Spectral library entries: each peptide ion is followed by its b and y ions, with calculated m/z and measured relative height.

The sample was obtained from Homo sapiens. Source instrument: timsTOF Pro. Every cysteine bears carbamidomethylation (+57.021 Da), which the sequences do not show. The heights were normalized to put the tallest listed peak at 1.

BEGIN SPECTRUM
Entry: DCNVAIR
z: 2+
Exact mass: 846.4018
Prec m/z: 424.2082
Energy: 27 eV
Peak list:
(359.24 0.95) <y3+>
(390.11 0.59) <b3+>
(458.31 0.45) <y4+>
(560.21 0.50) <b5+>
(572.35 1.00) <y5+>
(732.38 0.26) <y6+>
END SPECTRUM

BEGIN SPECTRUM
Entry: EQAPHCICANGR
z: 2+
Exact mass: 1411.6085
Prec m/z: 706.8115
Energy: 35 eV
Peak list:
(563.26 0.32) <b5+>
(577.25 0.29) <y5+>
(690.34 0.75) <y6+>
(723.29 0.34) <b6+>
(836.37 0.40) <b7+>
(850.37 1.00) <y7+>
(987.42 0.38) <y8+>
(1084.48 0.20) <y9+>
(1155.51 0.44) <y10+>
(1283.57 0.40) <y11+>
END SPECTRUM

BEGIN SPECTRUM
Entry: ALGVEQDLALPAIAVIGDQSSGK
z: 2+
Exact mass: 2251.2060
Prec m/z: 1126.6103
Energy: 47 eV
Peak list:
(678.31 0.58) <y7+>
(713.35 0.20) <b7+>
(826.43 0.66) <b8+>
(890.46 1.00) <y9+>
(897.47 0.94) <b9+>
(961.49 0.34) <y10+>
(1010.55 0.71) <b10+>
(1145.62 0.35) <y12+>
(1242.67 0.53) <y13+>
(1355.75 0.95) <y14+>
(1426.79 0.58) <y15+>
END SPECTRUM

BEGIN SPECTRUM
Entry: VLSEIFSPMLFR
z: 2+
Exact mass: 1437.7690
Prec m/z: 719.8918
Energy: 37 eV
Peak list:
(429.23 0.90) <b4+>
(663.36 0.42) <y5+>
(750.40 0.59) <y6+>
(897.47 0.62) <y7+>
(1010.55 1.00) <y8+>
(1139.59 0.57) <y9+>
(1226.62 0.86) <y10+>
END SPECTRUM

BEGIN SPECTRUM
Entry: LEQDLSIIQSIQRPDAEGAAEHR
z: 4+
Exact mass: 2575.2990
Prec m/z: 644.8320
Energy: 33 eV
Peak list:
(243.13 0.41) <b2+>
(312.18 0.28) <y2+>
(371.19 0.46) <b3+>
(441.22 0.34) <y3+>
(486.22 0.67) <b4+>
(512.26 0.78) <y4+>
(599.30 0.59) <b5+>
(640.32 0.29) <y6+>
(668.82 0.63) <y12++>
(686.34 0.27) <b6+>
(725.36 1.00) <y13++>
(768.88 0.83) <y14++>
(799.42 0.58) <b7+>
(832.91 0.83) <y15++>
(840.40 0.58) <y8+>
(889.45 0.33) <y16++>
END SPECTRUM

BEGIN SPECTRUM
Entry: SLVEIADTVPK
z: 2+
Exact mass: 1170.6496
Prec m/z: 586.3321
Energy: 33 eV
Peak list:
(244.17 0.60) <y2+>
(300.19 0.58) <b3+>
(429.23 0.11) <b4+>
(444.28 0.58) <y4+>
(559.31 0.27) <y5+>
(613.36 0.35) <b6+>
(630.35 0.55) <y6+>
(743.43 0.48) <y7+>
(872.47 1.00) <y8+>
(971.54 0.67) <y9+>
END SPECTRUM

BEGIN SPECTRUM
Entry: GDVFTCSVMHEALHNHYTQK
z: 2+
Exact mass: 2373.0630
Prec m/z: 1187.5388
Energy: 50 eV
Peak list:
(376.22 0.77) <y3+>
(539.28 1.00) <y4+>
(676.34 0.44) <y5+>
(790.38 0.69) <y6+>
(866.37 0.59) <b8+>
(927.44 0.72) <y7+>
(997.41 0.81) <b9+>
(1040.53 0.70) <y8+>
(1111.56 0.52) <y9+>
(1240.61 0.77) <y10+>
(1263.51 0.62) <b11+>
(1508.71 0.69) <y12+>
END SPECTRUM

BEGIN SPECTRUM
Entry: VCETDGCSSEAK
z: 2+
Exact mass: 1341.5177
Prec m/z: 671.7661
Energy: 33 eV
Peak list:
(260.11 0.45) <b2+>
(347.19 0.48) <y3+>
(389.15 0.74) <b3+>
(521.26 0.37) <y5+>
(681.29 0.40) <y6+>
(738.31 0.16) <y7+>
(853.34 0.11) <y8+>
(954.38 0.13) <y9+>
(1083.43 1.00) <y10+>
(1243.46 0.30) <y11+>
END SPECTRUM

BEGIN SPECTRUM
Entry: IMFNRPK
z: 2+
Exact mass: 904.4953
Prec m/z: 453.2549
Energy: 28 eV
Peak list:
(244.17 0.19) <y2+>
(400.27 0.19) <y3+>
(514.31 0.65) <y4+>
(661.38 1.00) <y5+>
(662.34 0.02) <b5+>
(792.42 0.64) <y6+>
END SPECTRUM